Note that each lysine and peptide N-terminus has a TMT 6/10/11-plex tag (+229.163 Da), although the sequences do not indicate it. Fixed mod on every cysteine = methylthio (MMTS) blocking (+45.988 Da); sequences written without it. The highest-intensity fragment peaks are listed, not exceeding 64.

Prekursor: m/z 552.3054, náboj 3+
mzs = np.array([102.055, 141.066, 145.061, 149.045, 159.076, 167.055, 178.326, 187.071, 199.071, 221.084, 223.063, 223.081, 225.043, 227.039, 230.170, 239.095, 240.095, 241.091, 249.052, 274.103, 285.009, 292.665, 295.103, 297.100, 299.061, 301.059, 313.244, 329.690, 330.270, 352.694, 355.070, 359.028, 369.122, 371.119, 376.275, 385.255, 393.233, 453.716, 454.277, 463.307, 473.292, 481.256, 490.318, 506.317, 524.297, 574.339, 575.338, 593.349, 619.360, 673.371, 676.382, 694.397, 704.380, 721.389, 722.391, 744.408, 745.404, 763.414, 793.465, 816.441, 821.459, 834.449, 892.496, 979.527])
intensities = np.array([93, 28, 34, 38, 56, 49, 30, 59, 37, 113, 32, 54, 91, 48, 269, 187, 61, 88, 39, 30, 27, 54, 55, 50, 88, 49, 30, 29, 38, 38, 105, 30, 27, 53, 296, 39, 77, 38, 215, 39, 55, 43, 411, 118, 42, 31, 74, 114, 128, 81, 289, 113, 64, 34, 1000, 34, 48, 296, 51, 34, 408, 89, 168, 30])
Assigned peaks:
m/z 376.275: y1
m/z 490.318: y2
m/z 619.360: y3
m/z 676.382: y4
m/z 763.414: y5
m/z 834.449: y6
m/z 393.233: b1
m/z 506.317: b2
m/z 593.349: b3
m/z 722.391: b4
m/z 821.459: b5
m/z 892.496: b6
m/z 979.527: b7
m/z 473.292: y2-17
m/z 329.690: y4-18^2
m/z 745.404: y5-18
m/z 816.441: y6-18
m/z 575.338: b3-18
m/z 704.380: b4-18
m/z 694.397: a4
m/z 793.465: a5
m/z 141.066: internal AS-18
m/z 145.061: internal SG
m/z 159.076: internal AS
m/z 187.071: internal GE
m/z 274.103: internal SGE
m/z 102.055: E immonium
m/z 230.170: whole tag
Possible sequences:
1) YLSEVASGENK, 0.99
Formula: C67[13C]8H121N15[15N]2O24
Theoretical neutral mass: 1653.8979 Da
Explained intensity: 68%
From protein: 14-3-3 protein beta/alpha (Ywhab, Q9CQV8)
Residues: 130-140
Observed mass: 1653.894 Da
Residues whose order the peaks leave open: none

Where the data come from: The sample derives from Mus musculus. Recorded for this sample: strain: C57BL/6J; material: quadriceps muscle; extract: TiO2 phosphopeptide enrichment (acetyl-lysine flow-through); sex: female; mixed groups: young, aged, aged + Corylin, pooled reference. Protein cleavage by trypsin. Instrument | Orbitrap Fusion Lumos.